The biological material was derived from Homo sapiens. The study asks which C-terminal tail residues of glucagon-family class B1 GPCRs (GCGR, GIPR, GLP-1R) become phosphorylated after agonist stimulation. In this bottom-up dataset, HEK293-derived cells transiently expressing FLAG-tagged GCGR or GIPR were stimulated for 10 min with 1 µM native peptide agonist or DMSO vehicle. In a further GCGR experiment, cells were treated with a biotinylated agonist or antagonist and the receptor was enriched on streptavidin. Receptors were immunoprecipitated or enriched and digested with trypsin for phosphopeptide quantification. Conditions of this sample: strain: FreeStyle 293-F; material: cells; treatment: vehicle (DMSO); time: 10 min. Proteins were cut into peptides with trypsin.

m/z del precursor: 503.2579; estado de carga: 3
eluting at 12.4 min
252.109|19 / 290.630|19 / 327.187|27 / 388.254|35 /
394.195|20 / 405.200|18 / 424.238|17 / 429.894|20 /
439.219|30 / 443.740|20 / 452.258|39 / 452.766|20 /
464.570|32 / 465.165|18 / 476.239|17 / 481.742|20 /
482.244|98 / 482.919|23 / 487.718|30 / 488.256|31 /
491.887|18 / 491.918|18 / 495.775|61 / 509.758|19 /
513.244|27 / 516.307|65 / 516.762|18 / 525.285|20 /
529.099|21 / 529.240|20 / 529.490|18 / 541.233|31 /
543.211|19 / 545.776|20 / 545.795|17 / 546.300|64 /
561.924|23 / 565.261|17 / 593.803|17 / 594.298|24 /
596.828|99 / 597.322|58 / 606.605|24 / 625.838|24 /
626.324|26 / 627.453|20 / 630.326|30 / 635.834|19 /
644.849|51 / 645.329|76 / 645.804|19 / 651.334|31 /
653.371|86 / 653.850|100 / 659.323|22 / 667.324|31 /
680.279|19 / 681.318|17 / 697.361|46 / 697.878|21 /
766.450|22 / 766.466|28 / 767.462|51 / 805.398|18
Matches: {"(cam)-GSNTTSHLHQAVAK": "70%", "something else": "30%"}
Measured neutral mass: 1506.752 Da
Peak identities: y12++ (653.850) | y11++ (596.828) | y6+ (653.371) | y12-NH3++ (645.329) | y5+ (516.307) | y10++ (546.300) | y9++ (495.775) | y12-H2O++ (644.849) | y13++ (697.361) | y8++ (452.258) | y4+ (388.254) | b9-H2O++ (487.718) | y6++ (327.187) | y7+ (766.450) | y8-NH3++ (443.740) | b12++ (645.804) | b13++ (681.318)